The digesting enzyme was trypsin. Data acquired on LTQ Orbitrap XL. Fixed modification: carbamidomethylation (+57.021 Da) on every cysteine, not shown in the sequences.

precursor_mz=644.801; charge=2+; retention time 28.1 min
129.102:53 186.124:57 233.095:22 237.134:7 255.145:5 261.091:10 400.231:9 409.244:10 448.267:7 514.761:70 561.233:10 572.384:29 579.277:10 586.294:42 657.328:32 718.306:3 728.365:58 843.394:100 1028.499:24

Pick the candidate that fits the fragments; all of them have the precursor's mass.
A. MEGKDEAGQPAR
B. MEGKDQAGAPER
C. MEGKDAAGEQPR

C
b and y ions with a match: 7 for A, 7 for B and 10 for C.

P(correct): 0.99
Matched peaks: 843.394 [y8], 514.761 [y10++], 728.365 [y7], 186.124 [internal-GK], 586.294 [y5], 657.328 [y6], 1028.499 [y10], 233.095 [a2], 261.091 [b2], 579.277 [y11++], 561.233 [b5], 400.231 [y3], 255.145 [y2-NH3]